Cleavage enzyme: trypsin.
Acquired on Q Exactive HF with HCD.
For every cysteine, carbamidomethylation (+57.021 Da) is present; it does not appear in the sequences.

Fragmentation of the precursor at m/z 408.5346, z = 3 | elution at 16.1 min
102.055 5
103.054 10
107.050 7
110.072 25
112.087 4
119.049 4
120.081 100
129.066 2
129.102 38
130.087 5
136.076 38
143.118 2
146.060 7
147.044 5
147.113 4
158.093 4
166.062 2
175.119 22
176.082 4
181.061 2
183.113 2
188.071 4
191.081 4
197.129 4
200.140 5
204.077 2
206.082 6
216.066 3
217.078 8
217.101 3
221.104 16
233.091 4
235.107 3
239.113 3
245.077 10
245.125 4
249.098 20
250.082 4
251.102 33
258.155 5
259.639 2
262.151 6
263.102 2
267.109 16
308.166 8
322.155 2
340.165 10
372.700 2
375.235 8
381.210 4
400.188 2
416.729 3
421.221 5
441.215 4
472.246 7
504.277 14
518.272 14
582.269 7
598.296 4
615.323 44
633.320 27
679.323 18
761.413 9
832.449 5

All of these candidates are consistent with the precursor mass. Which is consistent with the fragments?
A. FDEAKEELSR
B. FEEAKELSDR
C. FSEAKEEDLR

Result: A, FDEAKEELSR. In terms of matched b and y ions, the counts are 10 for A, 1 for B and 2 for C.

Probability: 99%
Interpreted peaks: 120.081 imm. F, 633.320 y5, 175.119 y1, 504.277 y4, 761.413 y6, 375.235 y3, 472.246 y8-H2O^2, 262.151 y2, 102.055 imm. E, 832.449 y7, 158.093 y1-NH3, 245.125 y2-NH3, 381.210 y6^2, 112.087 imm. R-NH3, 235.107 a2, 416.729 y7^2, 263.102 b2, 372.700 y6-NH3^2